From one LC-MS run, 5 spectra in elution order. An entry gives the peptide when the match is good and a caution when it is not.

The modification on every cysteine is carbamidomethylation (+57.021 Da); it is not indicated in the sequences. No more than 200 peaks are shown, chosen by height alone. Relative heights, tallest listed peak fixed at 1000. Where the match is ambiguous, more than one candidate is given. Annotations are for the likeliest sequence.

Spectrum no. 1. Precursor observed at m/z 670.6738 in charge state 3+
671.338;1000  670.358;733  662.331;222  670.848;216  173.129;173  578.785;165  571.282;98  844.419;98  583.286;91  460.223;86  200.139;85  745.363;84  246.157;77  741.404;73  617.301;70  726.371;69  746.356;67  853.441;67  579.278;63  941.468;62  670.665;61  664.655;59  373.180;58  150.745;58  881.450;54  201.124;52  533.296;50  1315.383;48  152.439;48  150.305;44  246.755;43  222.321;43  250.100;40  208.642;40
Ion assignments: none
Candidate: no confident match
Neutral mass: 2009.000 Da

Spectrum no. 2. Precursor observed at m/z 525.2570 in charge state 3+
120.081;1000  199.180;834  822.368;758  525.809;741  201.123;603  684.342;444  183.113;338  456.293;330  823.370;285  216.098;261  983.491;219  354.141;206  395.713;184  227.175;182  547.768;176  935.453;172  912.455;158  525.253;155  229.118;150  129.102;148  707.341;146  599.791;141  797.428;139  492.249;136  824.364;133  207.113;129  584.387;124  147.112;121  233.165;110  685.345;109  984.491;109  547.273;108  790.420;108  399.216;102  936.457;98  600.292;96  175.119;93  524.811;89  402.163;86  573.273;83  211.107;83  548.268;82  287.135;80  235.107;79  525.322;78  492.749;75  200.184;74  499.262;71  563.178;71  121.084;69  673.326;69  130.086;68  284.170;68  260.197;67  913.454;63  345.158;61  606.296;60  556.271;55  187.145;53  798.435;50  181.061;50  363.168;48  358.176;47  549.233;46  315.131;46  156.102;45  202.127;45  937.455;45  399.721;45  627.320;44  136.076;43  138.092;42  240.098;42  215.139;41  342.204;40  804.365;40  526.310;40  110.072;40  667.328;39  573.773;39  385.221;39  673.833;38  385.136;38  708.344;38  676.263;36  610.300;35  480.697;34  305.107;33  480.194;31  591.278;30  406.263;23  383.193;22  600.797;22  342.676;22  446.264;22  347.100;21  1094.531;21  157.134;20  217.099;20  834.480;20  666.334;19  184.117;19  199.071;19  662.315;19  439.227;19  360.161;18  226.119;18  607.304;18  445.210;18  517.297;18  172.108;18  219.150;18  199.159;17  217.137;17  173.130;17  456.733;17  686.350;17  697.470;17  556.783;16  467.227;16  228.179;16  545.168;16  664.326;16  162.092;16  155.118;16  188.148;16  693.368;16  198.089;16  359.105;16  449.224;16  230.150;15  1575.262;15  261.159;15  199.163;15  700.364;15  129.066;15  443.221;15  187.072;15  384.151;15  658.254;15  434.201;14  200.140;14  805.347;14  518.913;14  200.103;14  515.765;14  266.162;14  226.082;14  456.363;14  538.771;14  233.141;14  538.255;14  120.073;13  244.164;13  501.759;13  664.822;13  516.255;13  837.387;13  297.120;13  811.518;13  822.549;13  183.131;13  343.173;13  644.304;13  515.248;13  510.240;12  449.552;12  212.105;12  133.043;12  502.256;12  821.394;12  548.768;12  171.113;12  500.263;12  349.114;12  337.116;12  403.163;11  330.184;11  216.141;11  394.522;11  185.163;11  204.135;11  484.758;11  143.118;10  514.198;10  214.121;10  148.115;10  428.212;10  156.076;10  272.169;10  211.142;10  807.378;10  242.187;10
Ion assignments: none
Candidate: unassigned
Neutral mass: 1572.749 Da

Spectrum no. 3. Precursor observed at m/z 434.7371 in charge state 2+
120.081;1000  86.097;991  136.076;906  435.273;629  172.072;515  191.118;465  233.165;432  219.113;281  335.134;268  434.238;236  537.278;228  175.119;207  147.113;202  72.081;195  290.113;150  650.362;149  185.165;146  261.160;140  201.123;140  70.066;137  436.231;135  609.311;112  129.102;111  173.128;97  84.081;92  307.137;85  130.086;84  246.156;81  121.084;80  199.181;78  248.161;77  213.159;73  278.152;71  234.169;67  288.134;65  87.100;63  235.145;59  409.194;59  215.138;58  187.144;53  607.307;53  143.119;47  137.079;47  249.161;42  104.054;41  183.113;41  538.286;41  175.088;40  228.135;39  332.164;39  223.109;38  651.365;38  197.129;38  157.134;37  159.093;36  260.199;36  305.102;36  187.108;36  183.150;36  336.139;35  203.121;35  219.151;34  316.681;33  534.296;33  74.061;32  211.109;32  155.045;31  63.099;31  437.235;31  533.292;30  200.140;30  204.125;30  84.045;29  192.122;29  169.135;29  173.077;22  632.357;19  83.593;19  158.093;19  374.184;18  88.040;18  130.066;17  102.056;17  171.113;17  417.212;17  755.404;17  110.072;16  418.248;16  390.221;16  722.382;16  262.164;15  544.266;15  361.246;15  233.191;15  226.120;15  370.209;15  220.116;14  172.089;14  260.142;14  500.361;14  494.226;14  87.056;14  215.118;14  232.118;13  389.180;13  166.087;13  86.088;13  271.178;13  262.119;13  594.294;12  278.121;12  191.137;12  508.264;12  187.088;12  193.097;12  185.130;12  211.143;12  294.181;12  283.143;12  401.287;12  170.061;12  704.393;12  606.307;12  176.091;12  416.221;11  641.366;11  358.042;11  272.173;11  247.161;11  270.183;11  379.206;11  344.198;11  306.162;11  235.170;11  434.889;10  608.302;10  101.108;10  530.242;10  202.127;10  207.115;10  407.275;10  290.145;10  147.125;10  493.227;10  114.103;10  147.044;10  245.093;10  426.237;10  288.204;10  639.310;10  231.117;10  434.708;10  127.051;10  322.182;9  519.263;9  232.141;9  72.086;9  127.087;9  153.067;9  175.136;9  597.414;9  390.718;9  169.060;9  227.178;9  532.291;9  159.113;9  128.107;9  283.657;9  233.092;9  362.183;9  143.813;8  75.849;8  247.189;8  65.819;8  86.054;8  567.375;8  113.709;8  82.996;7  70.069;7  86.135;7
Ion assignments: none
Candidate: none found
Neutral mass: 867.460 Da

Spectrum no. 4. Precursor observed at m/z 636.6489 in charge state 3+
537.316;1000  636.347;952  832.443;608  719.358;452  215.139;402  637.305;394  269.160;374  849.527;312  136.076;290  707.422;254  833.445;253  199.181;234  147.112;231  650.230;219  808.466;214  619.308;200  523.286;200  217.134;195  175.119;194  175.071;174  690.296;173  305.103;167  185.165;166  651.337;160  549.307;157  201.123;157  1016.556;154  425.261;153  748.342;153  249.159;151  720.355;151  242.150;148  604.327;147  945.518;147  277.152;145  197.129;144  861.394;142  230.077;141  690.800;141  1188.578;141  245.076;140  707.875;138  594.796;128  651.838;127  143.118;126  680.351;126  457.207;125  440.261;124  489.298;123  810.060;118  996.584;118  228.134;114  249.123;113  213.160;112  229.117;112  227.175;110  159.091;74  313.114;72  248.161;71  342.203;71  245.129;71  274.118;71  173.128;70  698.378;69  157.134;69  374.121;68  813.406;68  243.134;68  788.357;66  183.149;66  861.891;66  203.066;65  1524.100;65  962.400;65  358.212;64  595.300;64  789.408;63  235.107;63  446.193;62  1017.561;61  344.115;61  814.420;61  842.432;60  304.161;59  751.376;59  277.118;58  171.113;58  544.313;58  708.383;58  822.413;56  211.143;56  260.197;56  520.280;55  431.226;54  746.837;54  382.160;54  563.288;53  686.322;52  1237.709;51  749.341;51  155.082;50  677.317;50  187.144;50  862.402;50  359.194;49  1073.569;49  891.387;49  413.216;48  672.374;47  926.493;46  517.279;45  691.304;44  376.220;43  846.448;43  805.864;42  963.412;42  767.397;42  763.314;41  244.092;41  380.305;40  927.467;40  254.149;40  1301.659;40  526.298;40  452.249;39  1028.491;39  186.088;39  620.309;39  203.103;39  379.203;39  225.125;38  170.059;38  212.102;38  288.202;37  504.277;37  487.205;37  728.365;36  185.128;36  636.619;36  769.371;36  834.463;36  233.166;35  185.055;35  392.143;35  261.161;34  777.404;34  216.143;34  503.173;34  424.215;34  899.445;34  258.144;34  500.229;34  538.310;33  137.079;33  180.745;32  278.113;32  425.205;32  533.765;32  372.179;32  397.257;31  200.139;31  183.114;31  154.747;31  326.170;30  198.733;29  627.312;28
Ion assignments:
* 147.112 = y1 +K
* 698.378 = y6
* 813.406 = y7 +D
* 926.493 = y8 +I
* 1073.569 = y9 +F
* 1188.578 = y10 +D
* 594.796 = y10++
* 1301.659 = y11 +I
* 651.337 = y11++
* 707.875 = y12++ +L
* 789.408 = y13++ +Y
* 203.066 = b2 +DS
* 200.139 = y2-H2O
* 201.123 = y2-NH3
* 185.055 = b2-H2O
* 313.114 = b3-H2O
* 175.071 = a2
* 136.076 = immonium Y
* 137.079 = immonium Y iso1
* 595.300 = y10++ iso1
* 651.838 = y11++ iso1
Candidate: DSQYLIDFIDHLETAK, 90%
Chemical formula: C86H130N20O29; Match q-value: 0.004; Neutral mass: 1906.925 Da; Stretches of unproven order: D1-S2, H11-A15
Probably mixed in: FEDEELQAILDDIQTK/3 at m/z 636.31, with y2 248.161, b2 277.118, y3 376.220, b3 392.143, y4 489.298, y5 604.327, b5 650.230, y6 719.358, b6 763.314, y8 945.518, b8 962.400, y9 1016.556

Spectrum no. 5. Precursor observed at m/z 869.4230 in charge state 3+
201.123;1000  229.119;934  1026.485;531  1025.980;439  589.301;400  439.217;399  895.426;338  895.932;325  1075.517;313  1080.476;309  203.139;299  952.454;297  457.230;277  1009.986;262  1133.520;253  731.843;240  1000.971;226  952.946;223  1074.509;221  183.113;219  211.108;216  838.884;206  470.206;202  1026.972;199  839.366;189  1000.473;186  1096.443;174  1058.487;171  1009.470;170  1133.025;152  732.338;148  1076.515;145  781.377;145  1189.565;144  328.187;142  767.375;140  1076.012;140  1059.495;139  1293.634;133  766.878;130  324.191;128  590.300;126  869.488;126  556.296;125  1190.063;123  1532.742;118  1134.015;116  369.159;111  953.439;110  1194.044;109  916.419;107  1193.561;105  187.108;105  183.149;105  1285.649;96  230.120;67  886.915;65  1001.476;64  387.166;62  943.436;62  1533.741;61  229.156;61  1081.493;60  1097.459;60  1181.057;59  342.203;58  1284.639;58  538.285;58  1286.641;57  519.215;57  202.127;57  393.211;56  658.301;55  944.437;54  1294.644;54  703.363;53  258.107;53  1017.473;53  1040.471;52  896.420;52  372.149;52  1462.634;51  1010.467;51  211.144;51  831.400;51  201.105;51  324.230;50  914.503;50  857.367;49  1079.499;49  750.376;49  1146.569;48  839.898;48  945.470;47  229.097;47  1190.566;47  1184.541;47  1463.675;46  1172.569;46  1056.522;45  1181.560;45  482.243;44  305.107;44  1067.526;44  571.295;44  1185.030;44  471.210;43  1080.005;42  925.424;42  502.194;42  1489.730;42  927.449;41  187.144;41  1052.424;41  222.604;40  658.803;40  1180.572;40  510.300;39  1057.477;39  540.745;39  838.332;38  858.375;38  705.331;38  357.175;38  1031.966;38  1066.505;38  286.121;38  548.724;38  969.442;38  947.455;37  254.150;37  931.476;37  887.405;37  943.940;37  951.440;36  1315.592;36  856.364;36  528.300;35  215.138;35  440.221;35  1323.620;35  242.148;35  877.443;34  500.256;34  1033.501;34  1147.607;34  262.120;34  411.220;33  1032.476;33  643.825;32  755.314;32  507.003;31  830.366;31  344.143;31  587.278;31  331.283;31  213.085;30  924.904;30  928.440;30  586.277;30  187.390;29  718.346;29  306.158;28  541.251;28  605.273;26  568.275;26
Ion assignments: none
Candidate: not identified
Neutral mass: 2605.247 Da

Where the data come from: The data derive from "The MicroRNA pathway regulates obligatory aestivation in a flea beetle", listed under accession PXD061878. The sample analysed here came from Psylliodes chrysocephalus. The digest was prepared with trypsin. The mass spectrometer used was Q Exactive, with HCD as the fragmentation method.